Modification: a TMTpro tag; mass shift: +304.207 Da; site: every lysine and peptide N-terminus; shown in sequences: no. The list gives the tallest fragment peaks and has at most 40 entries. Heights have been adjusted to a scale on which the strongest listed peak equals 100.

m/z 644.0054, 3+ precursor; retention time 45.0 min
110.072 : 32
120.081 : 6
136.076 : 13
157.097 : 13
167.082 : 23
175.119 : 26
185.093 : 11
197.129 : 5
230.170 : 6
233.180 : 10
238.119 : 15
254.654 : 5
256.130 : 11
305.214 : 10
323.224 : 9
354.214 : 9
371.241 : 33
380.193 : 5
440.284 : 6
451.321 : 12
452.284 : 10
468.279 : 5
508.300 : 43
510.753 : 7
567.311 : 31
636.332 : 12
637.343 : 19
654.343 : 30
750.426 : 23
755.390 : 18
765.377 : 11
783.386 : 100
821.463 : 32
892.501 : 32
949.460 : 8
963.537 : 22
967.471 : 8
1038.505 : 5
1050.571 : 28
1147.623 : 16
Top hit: FDSEPSAAALEHPVR (confidence 0.99)
PTMs: only the fixed ones
Explained intensity: 90%
Cleavages seen: 13 of 14
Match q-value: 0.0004
Taxon: Mus musculus
Residues whose order the peaks leave open: P13-V14
Labelled peaks: 110.072 [imm H] | 120.081 [imm F] | 157.097 [internal PS-28] | 167.082 [internal PS-18] | 175.119 [y1] | 185.093 [internal PS] | 197.129 [internal PV] | 238.119 [internal PSA-18] | 254.654 [y4^2+] | 256.130 [internal PSA] | 305.214 [tag ion] | 354.214 [y3-17] | 371.241 [y3] | 380.193 [internal LEH] | 452.284 [b1] | 508.300 [y4] | 567.311 [b2] | 636.332 [b3-18] | 637.343 [y5] | 654.343 [b3] | 750.426 [y6] | 755.390 [a4] | 765.377 [b4-18] | 783.386 [b4] | 821.463 [y7] | 892.501 [y8] | 949.460 [b6-18] | 963.537 [y9] | 967.471 [b6] | 1038.505 [b7] | 1050.571 [y10] | 1147.623 [y11]

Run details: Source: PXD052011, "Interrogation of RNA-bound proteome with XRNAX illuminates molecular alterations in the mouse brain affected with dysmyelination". The sample under study is from Mus musculus. Sample details: material: whole brain. Peptides were generated by digestion with trypsin. MS2 spectra: HCD, acquired on Q Exactive HF-X.